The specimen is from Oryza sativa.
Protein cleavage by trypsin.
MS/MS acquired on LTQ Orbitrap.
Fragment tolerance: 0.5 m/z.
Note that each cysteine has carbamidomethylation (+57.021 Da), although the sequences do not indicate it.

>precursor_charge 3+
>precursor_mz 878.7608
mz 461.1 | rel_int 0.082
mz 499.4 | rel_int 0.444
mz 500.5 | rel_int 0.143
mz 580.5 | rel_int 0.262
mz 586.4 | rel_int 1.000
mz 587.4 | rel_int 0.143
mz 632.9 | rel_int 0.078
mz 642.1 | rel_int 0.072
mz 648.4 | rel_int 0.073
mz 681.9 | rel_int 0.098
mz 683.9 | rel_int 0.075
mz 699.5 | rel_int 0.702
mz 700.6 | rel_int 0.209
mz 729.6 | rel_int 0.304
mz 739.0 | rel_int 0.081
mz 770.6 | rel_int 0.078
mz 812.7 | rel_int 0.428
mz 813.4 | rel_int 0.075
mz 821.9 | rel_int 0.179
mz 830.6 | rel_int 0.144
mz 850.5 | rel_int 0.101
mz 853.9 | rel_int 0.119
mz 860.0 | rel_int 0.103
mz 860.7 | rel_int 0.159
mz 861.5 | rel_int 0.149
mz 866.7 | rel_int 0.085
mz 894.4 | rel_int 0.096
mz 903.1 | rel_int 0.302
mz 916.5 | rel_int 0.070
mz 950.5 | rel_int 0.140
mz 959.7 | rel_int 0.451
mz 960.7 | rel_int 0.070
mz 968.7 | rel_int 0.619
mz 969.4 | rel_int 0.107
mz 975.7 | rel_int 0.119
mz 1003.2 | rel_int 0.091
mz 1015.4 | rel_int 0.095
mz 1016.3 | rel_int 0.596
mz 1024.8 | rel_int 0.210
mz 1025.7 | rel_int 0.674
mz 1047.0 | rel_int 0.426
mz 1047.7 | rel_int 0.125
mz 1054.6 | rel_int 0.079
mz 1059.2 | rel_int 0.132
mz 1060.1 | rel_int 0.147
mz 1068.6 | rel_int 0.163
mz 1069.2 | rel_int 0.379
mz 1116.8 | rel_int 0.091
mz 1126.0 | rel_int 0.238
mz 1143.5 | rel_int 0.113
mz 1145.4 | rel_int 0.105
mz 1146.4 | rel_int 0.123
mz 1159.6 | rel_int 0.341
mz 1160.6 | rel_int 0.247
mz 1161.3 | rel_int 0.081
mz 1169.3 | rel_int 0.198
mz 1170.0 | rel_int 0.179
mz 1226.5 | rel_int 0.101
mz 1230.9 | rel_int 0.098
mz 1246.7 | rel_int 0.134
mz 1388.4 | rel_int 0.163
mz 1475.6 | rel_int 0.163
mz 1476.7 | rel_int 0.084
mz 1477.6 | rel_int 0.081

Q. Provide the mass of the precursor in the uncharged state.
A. Multiplying (m/z − 1.00728) by 3 gives a neutral mass of 2633.261 Da.

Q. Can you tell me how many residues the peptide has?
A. It contains 24 residues.

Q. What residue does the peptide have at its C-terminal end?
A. Arginine (R).

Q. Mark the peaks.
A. 499.4 y4+, 500.5 y4+ M+1, 580.5 y10++, 586.4 y5+, 587.4 y5+ M+1, 699.5 y6+, 700.6 y6+ M+1, 812.7 y7+, 830.6 b16++, 903.1 b17-H2O++, 916.5 y16++, 968.7 b18++, 975.7 y8+, 1047.0 y18++, 1068.6 b20++, 1126.0 y20++, 1159.6 y10+, 1160.6 y10+ M+1, 1169.3 y21++, 1230.9 b23++, 1246.7 y11+, 1388.4 b13+, 1475.6 b14+, 1476.7 b14+ M+1

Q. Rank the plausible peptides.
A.
* SPISGTPYHEGMMSPSYLLSPNIR	99%

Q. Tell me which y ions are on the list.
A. y4, y5, y6, y7, y8, y10, y11, y16, y18, y20 and y21.

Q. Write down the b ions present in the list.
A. b13, b14, b16, b18, b20 and b23.

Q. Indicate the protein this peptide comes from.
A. DNA-directed RNA polymerase subunit (OsJ_26081, B9FZ51), residues 1165 to 1188.

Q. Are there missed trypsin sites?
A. None were missed.